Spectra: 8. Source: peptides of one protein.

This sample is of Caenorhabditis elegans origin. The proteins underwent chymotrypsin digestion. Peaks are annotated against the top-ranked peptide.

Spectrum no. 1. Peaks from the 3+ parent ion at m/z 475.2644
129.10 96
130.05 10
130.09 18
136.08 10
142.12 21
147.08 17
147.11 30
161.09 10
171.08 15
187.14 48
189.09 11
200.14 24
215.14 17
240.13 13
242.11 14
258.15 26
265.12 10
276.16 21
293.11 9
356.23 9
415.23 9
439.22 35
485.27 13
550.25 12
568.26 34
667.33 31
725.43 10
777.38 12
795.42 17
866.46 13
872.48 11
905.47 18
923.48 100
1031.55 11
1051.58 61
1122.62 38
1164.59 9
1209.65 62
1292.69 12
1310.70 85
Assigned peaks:
129.10: y1-H2O
130.09: y1-NH3
136.08: imm(Y)
147.11: y1
161.09: int TS-CO
171.08: int TS-H2O
187.14: a2
189.09: int TS
200.14: int AK
215.14: b2
258.15: y2-H2O
265.12: int EY-CO
276.16: y2
293.11: int EY
356.23: int GAKV
439.22: y3
550.25: y4-H2O
568.26: y4
667.33: y5
795.42: y6
866.46: y7
905.47: y8-H2O
923.48: y8
1051.58: y9
1122.62: y10
1209.65: y11
1292.69: y12-H2O
1310.70: y12
Candidate sequences:
  ITSAKGAKVEYEK, probability 99%

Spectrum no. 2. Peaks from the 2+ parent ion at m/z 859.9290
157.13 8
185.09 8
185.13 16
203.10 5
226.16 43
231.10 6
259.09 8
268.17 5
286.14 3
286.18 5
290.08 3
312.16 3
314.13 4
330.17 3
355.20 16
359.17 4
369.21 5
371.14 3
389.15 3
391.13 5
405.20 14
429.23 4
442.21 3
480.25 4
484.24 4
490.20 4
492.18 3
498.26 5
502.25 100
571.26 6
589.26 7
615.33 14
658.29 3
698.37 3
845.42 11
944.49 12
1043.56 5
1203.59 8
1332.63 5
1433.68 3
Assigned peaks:
157.13: a2
185.09: int TT-H2O
185.13: b2
203.10: int TT
226.16: int PK
231.10: int TE
259.09: y2-H2O
268.17: b3-H2O
286.18: b3
290.08: int EC(cam)
312.16: int VTE-H2O
330.17: int VTE
355.20: int PKE
359.17: int C(cam)VV
369.21: b4-H2O
371.14: int EC(cam)V-H2O
389.15: int EC(cam)V
391.13: int TEC(cam)
405.20: y3
429.23: int VVTE
484.24: y4-H2O
490.20: int TEC(cam)V
492.18: int TTEC(cam)
498.26: b5-H2O
502.25: y4
615.33: y5
658.29: b6-H2O
845.42: y7
944.49: y8
1043.56: y9
1203.59: y10
1332.63: y11
1433.68: y12
Candidate sequences:
  LATTEC(cam)VVTEIPKEE, probability 99%

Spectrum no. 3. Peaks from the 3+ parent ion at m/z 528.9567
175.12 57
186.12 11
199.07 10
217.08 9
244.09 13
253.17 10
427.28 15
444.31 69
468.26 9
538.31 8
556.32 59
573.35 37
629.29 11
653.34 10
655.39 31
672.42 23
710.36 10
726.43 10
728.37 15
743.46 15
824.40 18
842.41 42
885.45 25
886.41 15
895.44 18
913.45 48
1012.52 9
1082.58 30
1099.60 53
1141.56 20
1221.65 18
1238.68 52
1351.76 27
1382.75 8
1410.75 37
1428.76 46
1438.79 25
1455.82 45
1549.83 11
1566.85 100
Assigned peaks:
175.12: y1
199.07: b2-H2O
217.08: b2
427.28: y3-NH3
444.31: y3
468.26: b4-H2O
556.32: y4-NH3
573.35: y4
653.34: b6-H2O
655.39: y5-NH3
672.42: y5
710.36: b7-H2O
726.43: y6-NH3
728.37: b7
743.46: y6
824.40: b8-H2O
842.41: b8
885.45: a9
895.44: b9-H2O
913.45: b9
1012.52: b10
1082.58: y10-NH3
1099.60: y10
1141.56: b11
1238.68: y11-NH3
1351.76: y12-NH3
1382.75: a13
1410.75: b13
1438.79: y13-NH3
1455.82: y13
Candidate sequences:
  ESIRQGGNAVEIRR, probability 99%

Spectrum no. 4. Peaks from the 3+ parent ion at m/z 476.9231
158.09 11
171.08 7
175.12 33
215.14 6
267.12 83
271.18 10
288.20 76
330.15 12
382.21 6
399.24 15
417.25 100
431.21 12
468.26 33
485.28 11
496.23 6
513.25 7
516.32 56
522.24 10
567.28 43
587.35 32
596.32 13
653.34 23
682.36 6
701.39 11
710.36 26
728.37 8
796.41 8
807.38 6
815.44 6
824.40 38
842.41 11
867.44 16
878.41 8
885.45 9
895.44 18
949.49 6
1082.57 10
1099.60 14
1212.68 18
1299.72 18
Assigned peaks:
158.09: y1-NH3
175.12: y1
271.18: y2-NH3
288.20: y2
399.24: y3-H2O
417.25: y3
468.26: b4-H2O
485.28: int SIRQ
516.32: y4
587.35: y5
596.32: b5-H2O
653.34: b6-H2O
701.39: y6
710.36: b7-H2O
728.37: b7
815.44: y8
824.40: b8-H2O
842.41: b8
895.44: b9-H2O
1082.57: y10-NH3
1099.60: y10
1212.68: y11
1299.72: y12
Candidate sequences:
  ESIRQGGNAVEIR, probability 99%

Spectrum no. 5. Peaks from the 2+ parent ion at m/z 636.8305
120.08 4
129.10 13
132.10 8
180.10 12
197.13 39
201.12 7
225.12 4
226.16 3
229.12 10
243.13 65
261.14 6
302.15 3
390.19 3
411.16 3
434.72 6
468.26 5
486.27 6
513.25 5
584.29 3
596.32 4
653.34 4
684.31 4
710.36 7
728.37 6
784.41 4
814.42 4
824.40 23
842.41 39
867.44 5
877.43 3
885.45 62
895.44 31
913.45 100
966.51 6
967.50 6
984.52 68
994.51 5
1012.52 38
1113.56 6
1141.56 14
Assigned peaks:
132.10: y1
201.12: int SI
229.12: int VE
243.13: y2-H2O
261.14: y2
468.26: b4-H2O
486.27: b4
596.32: b5-H2O
653.34: b6-H2O
710.36: b7-H2O
728.37: b7
814.42: a8
824.40: b8-H2O
842.41: b8
885.45: a9
895.44: b9-H2O
913.45: b9
984.52: a10
994.51: b10-H2O
1012.52: b10
1113.56: a11
1141.56: b11
Candidate sequences:
  ESIRQGGNAVEI, probability 99%

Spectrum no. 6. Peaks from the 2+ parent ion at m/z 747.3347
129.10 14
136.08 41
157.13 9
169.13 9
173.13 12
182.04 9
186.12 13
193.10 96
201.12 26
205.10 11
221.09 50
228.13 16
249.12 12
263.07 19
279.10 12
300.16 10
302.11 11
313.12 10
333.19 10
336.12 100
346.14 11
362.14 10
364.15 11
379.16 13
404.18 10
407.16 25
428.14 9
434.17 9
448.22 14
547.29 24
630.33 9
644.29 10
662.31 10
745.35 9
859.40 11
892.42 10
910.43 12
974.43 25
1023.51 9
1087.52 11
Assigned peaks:
136.08: imm(Y)
186.12: int GK
193.10: a2
221.09: b2
249.12: y2-CH4SO
263.07: int DM(ox)
279.10: int YD
300.16: int DAL
313.12: y2
333.19: int GKF
336.12: b3
362.14: int VDM(ox)
364.15: y3-CH4SO
379.16: a4
407.16: b4
428.14: y3
448.22: int N(deam)GKF
859.40: y7
910.43: y8-CH4SO
974.43: y8
1023.51: y9-CH4SO
1087.52: y9
Candidate sequences:
  GYDALN(deam)GKFVDM(ox)F, probability 99%

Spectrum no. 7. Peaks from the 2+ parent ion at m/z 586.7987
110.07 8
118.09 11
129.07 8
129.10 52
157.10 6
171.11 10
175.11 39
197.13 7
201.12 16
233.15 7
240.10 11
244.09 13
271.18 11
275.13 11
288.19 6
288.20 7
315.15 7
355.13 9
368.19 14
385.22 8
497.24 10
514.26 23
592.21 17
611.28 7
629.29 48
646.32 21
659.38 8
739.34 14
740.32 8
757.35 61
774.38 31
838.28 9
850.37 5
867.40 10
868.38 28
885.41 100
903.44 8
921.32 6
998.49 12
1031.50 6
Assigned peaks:
118.09: y1
157.10: y2-H2O
171.11: int IG
175.11: y2
244.09: int NE
271.18: b3
288.19: y3
315.15: b6^2
368.19: b4-NH3
385.22: b4
497.24: b5-NH3
514.26: b5
611.28: b6-H2O
629.29: b6
739.34: b7-H2O
740.32: b7-NH3
757.35: b7
867.40: b8-H2O
868.38: b8-NH3
885.41: b8
998.49: b9
Candidate sequences:
  KAANEDQQIGV, probability 99%

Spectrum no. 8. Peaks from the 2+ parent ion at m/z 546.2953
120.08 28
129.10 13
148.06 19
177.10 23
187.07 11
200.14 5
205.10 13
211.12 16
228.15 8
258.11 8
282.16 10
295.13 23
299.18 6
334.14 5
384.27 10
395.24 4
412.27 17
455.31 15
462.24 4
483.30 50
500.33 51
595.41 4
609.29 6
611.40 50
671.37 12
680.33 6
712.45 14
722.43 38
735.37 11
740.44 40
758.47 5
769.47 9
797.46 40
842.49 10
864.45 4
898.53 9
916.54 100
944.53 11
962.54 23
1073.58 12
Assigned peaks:
120.08: imm(F)
148.06: y1
177.10: int GF-CO
187.07: int EG
200.14: int AK
205.10: int GF
211.12: b2-NH3
228.15: b2
282.16: b3-NH3
295.13: y2
299.18: b3
334.14: y3-H2O
384.27: a4
395.24: b4-NH3
412.27: b4
455.31: a5
462.24: int KEGF
483.30: b5
609.29: y5
611.40: b6
680.33: y6
712.45: a7
722.43: b7-H2O
740.44: b7
769.47: a8
797.46: b8
864.45: y8
916.54: a9
944.53: b9
Candidate sequences:
  ARAIAKEGFE, probability 99%

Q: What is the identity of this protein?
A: Chaperonin homolog Hsp-60, mitochondrial (hsp-60, P50140).

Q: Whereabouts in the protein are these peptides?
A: ARAIAKEGFE (111-120), ESIRQGGNAVEI (120-131), ESIRQGGNAVEIR (120-132), ESIRQGGNAVEIRR (120-133), ITSAKGAKVEYEK (220-232), KAANEDQQIGV (446-456), GYDALNGKFVDMF (494-506), LATTECVVTEIPKEE (531-545).

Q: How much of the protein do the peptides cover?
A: They account for 75 of the protein's 568 residues (13%).